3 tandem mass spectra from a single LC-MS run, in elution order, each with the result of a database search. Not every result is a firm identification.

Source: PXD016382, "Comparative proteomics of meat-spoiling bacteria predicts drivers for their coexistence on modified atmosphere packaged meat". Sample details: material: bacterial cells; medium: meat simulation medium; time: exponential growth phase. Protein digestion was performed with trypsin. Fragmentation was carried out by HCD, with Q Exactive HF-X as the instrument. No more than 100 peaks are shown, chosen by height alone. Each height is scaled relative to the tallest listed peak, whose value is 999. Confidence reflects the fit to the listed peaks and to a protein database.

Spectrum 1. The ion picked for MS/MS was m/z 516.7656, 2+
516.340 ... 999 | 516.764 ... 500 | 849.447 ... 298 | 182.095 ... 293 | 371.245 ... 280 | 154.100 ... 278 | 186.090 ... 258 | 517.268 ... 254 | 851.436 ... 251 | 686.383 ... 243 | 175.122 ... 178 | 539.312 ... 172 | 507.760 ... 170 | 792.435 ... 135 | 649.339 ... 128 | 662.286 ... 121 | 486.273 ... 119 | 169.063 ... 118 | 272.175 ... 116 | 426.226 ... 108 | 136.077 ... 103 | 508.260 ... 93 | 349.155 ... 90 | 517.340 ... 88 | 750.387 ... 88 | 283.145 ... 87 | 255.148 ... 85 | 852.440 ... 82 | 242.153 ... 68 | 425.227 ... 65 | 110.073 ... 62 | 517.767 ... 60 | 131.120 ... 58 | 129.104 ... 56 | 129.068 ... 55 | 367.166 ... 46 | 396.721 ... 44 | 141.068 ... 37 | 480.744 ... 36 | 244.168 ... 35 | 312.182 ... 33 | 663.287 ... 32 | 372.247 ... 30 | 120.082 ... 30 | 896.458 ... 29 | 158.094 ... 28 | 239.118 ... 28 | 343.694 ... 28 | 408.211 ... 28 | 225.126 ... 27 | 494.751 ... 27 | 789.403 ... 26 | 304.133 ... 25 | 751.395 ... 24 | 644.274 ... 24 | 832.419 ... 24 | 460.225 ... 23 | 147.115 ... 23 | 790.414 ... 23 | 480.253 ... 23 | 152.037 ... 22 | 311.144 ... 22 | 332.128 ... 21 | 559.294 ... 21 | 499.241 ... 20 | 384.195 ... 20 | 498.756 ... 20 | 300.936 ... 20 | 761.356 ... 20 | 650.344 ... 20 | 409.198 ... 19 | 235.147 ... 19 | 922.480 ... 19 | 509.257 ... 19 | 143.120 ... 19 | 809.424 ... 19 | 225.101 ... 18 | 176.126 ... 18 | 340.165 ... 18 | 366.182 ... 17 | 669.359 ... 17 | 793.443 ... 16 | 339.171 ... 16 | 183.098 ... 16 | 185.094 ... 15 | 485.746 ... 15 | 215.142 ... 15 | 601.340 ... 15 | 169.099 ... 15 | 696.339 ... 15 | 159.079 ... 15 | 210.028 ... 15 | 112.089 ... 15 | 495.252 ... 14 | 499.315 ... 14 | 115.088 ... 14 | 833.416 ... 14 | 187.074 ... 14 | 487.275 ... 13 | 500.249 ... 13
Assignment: not identified

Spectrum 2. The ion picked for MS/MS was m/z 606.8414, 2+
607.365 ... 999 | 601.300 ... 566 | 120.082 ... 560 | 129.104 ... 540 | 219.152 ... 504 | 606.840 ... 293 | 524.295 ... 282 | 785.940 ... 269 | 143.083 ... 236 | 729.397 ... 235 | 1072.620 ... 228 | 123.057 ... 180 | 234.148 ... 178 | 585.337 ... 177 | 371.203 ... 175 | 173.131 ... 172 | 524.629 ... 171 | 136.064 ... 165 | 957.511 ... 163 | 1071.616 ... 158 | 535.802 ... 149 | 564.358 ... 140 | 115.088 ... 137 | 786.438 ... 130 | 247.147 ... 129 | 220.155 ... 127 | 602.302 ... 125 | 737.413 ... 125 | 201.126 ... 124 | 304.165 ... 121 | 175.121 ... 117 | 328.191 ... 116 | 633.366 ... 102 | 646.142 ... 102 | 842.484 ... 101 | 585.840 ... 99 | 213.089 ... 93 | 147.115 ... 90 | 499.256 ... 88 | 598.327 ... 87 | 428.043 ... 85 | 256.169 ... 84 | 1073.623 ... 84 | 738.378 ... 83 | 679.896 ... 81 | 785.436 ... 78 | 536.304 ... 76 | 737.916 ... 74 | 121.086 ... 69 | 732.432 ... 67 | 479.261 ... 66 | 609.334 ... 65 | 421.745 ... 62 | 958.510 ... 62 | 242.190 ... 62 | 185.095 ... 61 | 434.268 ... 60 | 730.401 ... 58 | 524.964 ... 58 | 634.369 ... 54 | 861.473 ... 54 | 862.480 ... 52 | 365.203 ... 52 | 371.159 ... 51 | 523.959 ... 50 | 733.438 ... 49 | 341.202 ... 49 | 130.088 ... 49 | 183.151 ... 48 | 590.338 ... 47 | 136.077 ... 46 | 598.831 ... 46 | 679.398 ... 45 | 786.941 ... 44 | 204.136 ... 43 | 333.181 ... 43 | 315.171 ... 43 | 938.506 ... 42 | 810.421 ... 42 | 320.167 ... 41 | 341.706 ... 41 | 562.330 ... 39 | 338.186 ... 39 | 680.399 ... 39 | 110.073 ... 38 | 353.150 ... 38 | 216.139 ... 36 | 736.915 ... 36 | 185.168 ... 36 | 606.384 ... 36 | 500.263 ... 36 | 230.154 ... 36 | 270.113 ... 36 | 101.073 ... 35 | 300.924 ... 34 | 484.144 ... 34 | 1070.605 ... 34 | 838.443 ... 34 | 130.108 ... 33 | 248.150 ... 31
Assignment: (carb)-VLDIKPAEER (prob. 85%)
Cleavages seen: 7 of 9; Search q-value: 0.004; Species: Leuconostoc gelidum; Order not shown by the fragments: P6-E8
Fragment matches: y1 175.121; y2 304.165; y5 601.300; y6 729.397; y6^2+ 365.203; y7 842.484; y7^2+ 421.745; y8 957.511; y8^2+ 479.261; y9 1070.605; y9^2+ 535.802; b1 143.083; b2 256.169; a1 115.088; parent-17^2+ 598.327; parent^2+ 606.840; y9^2+ isotope 536.304; parent-17^2+ isotope 598.831; y5 isotope 602.302; y6 isotope 730.401; y8 isotope 958.510

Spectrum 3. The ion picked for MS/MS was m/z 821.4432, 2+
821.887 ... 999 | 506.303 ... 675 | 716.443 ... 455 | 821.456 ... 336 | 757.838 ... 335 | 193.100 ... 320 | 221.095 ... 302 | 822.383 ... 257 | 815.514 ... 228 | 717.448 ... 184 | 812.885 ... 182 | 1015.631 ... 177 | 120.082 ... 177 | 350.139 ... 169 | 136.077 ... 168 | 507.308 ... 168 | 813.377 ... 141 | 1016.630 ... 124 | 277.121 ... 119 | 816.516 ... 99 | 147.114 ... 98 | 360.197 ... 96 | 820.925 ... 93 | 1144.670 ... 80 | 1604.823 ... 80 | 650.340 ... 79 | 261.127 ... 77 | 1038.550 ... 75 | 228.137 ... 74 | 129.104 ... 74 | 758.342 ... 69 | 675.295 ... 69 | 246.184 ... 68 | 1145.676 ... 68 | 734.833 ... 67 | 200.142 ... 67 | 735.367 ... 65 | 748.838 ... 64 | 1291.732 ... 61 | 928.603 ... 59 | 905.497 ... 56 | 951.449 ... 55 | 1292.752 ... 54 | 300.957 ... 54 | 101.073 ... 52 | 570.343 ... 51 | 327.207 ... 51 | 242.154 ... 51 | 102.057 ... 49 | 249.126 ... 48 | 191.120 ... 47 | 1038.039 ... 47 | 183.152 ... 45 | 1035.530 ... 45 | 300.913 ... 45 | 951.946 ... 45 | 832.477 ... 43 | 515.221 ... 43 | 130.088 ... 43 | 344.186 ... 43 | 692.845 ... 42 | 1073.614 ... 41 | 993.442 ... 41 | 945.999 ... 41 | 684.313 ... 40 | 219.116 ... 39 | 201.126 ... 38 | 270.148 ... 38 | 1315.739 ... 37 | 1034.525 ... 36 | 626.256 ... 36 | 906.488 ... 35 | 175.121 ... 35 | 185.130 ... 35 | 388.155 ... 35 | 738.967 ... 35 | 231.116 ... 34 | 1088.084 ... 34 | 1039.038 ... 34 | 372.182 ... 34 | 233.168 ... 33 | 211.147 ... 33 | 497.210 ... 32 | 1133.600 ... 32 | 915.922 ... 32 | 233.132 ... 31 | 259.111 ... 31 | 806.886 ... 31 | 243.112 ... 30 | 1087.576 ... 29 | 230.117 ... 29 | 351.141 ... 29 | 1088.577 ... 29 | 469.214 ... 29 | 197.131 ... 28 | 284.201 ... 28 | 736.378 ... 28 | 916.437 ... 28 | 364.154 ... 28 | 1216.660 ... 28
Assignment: GYEFESIVPIPYVK via the M+1 peak (prob. 99%)
Cleavages seen: 10 of 13; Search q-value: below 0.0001; Species: Leuconostoc gasicomitatum; Order not shown by the fragments: G1-Y2, P9-I10, P11-Y12
Fragment matches: y1 147.114; y2 246.184; y4 506.303; y6 716.443; y7 815.514; y8 928.603; y9 1015.631; y10 1144.670; b2 221.095; b3 350.139; b4 497.210; b5 626.256; y1-18 129.104; y1-17 130.088; a2 193.100; a4 469.214; int. PI-28 183.152; int. VP 197.131; int. SI 201.126; int. PI 211.147; int. PY-28 233.132; int. EF-28 249.126; int. EF-18 259.111; int. PY 261.127; int. EF 277.121; int. PYV 360.197; int. FES 364.154; immonium E 102.057; immonium F 120.082; immonium Y 136.077; b3 isotope 351.141; y4 isotope 507.308; y6 isotope 717.448; y7 isotope 816.516; y9 isotope 1016.630; y10 isotope 1145.676